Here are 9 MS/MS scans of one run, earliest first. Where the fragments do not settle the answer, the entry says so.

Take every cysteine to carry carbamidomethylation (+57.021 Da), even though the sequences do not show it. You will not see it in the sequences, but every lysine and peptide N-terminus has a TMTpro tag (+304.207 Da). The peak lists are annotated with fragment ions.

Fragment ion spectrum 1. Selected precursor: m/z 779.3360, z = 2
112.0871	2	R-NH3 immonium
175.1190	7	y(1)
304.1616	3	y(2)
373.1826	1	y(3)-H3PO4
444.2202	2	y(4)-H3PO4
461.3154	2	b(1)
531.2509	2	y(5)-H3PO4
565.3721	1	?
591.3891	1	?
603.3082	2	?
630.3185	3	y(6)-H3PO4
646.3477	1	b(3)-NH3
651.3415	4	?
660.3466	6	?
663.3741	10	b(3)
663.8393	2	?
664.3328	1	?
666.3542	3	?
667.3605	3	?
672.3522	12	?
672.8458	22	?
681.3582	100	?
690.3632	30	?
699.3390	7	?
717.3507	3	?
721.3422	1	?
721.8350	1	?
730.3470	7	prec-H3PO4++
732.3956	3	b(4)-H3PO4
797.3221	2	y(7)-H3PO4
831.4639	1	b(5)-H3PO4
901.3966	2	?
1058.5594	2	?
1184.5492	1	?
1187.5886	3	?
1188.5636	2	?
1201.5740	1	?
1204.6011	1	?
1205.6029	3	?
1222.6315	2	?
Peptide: RSDS[Phospho]VSAS[Phospho]ER
Estimated probability: 0.95
Alternatives: none
Explained intensity: 18%; Order not shown by the fragments: S2-D3, S4-S8

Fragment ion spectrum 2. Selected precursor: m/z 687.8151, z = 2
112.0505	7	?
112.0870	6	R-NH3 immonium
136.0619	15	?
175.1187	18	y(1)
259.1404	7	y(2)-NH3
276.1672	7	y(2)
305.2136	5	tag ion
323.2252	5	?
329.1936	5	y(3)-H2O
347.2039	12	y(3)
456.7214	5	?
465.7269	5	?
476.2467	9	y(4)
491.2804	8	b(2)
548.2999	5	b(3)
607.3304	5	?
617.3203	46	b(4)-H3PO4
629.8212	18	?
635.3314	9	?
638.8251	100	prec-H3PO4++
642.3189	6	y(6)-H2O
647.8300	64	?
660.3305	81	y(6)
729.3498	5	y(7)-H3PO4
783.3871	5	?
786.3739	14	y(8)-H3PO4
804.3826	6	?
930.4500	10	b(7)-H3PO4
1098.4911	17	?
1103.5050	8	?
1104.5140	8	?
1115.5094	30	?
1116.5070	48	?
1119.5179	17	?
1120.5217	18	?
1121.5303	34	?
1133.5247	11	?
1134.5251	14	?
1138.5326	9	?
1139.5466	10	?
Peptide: GEGS[Phospho]PSEATR
Estimated probability: 0.95
Alternatives: GEGSPS[Phospho]EATR 0.05
Same sequence; the site is what is uncertain.
Explained intensity: 48%; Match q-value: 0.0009; Order not shown by the fragments: G1-E2, P5-S6

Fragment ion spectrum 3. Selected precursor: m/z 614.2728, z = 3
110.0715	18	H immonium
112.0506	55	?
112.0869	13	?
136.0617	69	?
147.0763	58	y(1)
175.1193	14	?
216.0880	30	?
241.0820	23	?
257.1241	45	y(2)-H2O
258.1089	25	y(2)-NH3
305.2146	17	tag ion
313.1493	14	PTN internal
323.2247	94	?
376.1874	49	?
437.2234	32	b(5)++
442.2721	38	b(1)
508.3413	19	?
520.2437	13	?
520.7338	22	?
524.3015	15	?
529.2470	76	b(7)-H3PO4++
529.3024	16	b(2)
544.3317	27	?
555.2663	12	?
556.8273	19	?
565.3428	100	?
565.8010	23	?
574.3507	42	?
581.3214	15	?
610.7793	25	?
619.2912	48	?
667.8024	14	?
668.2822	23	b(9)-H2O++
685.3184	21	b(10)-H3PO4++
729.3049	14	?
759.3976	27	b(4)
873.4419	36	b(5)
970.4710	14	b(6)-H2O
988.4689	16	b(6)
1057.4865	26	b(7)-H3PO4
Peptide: HSTENDS[Phospho]PTNVQQ
Estimated probability: 0.99
Alternatives: none
Explained intensity: 40%; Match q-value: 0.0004; Order not shown by the fragments: T3-E4, S7-Q12

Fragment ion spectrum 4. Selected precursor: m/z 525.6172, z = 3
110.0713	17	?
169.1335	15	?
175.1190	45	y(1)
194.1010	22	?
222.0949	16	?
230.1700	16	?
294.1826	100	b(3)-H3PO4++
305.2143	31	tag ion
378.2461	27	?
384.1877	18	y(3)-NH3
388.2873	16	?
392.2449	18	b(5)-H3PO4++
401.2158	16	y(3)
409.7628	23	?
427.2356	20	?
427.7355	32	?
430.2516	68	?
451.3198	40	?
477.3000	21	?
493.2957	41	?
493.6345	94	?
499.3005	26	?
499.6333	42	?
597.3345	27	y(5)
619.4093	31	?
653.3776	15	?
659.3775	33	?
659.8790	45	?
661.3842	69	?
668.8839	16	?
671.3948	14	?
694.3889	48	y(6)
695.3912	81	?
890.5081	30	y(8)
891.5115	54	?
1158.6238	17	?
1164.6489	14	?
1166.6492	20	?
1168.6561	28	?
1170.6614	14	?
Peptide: RGS[Phospho]PVPPVPER
Estimated probability: 0.99
Alternatives: none
Explained intensity: 25%; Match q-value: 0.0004; Order not shown by the fragments: R1-S3, P4-V5, P7-V8, P9-E10

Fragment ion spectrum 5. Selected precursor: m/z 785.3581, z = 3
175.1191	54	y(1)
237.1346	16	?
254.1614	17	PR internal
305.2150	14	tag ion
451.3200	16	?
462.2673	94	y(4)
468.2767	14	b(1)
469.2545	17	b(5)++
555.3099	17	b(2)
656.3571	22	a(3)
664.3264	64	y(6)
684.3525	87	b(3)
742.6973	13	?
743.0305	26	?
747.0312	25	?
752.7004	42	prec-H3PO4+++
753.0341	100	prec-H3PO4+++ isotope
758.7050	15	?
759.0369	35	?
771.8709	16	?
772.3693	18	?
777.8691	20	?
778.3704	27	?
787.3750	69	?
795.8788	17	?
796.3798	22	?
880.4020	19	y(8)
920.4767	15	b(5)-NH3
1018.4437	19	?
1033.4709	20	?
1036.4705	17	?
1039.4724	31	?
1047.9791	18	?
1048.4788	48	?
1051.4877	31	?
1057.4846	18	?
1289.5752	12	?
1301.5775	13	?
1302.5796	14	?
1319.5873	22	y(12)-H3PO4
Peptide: YSEPRPWSS[Phospho]TDSDSSLR
Estimated probability: 0.75
Alternatives: YSEPRPWS[Phospho]STDSDSSLR 0.20
Same sequence; the site is what is uncertain.

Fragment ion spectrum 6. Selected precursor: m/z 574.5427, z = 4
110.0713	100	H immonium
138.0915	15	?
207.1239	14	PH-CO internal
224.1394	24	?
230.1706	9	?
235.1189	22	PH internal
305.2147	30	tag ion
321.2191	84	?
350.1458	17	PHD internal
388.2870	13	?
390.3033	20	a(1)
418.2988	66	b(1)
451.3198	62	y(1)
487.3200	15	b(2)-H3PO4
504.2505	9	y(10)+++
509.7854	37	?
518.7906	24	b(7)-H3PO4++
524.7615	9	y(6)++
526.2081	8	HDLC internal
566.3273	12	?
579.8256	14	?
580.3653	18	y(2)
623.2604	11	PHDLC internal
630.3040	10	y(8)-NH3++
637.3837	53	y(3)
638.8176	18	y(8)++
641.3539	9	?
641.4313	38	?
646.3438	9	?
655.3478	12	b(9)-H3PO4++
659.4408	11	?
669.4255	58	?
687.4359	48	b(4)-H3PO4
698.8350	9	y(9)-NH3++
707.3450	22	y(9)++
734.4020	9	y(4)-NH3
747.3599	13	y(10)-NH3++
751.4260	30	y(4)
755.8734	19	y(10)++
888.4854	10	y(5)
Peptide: IS[Phospho]SIPHDLCHNGEK
Estimated probability: 0.60
Alternatives: ISS[Phospho]IPHDLCHNGEK 0.40
Same sequence; the site is what is uncertain.

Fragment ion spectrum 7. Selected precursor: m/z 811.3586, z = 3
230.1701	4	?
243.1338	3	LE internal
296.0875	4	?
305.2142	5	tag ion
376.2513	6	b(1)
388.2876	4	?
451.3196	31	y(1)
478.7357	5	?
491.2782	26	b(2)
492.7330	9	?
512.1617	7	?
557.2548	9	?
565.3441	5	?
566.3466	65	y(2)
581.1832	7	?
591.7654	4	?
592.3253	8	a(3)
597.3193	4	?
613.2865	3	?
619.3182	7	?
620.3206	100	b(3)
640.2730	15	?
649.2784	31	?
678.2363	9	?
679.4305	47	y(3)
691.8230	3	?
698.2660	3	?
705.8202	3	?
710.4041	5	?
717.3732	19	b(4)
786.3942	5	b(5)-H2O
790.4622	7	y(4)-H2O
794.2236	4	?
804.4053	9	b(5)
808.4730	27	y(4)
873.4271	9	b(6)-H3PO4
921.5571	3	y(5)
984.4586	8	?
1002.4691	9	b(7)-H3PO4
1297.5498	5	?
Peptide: ADEPSS[Phospho]EES[Phospho]DLEIDK
Estimated probability: 0.95
Alternatives: ADEPS[Phospho]SEES[Phospho]DLEIDK 0.05
Same sequence; the site is what is uncertain.
Explained intensity: 71%; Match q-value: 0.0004; Order not shown by the fragments: S6-D10

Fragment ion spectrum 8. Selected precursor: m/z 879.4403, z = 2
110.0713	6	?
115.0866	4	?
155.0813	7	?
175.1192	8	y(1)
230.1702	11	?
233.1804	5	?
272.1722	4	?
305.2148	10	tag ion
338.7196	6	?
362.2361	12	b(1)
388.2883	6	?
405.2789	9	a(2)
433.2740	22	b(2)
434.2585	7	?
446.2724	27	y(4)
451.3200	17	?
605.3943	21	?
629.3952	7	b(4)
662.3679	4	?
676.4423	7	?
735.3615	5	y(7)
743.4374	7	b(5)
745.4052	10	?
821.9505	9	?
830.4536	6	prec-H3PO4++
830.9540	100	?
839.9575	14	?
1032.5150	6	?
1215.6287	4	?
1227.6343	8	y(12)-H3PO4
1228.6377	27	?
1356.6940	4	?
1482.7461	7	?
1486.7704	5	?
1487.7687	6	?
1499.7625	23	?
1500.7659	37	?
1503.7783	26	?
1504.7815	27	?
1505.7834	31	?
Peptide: GAPVNIS[Phospho]SSDLTGR
Estimated probability: 0.90
Alternatives: none
Explained intensity: 21%; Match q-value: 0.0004; Order not shown by the fragments: P3-V4, I6-S7, S8-D10, L11-G13

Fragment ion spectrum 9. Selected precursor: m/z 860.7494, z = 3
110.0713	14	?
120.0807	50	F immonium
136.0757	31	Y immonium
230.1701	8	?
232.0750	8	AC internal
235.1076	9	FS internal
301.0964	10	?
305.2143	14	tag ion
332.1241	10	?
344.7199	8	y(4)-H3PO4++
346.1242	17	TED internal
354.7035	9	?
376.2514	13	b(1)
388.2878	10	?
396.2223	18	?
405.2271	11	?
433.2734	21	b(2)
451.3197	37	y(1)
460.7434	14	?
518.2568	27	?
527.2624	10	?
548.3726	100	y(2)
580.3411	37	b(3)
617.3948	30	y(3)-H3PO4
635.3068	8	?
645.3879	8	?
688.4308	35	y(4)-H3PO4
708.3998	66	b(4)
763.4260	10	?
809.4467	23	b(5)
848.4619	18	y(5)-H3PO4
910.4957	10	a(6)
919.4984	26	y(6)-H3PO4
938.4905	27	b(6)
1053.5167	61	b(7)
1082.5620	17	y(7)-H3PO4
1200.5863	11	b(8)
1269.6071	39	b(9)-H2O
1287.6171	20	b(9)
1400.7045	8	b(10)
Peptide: AGFQTEDFSLYACAS[Phospho]PK
Estimated probability: 0.99
Alternatives: none
Explained intensity: 81%; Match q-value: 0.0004; Order not shown by the fragments: Y11-S15

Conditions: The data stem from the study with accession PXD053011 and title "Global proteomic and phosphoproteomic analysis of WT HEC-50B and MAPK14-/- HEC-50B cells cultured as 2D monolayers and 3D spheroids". This one is from Homo sapiens. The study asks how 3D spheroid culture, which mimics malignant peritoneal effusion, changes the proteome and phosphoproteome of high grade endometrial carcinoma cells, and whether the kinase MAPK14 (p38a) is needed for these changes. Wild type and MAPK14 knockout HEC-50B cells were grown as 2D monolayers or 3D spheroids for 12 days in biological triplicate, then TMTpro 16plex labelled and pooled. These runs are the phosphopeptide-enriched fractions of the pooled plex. Experimental condition: strain: HEC-50B; material: cells; time: 12 days culture; extract: phosphopeptides (Fe-NTA enrichment); mixed conditions: wild type and MAPK14 knockout, 2D monolayer and 3D spheroid; fraction: 2. Proteolysis was carried out with trypsin. How were the spectra acquired? On Orbitrap Exploris 480, using HCD.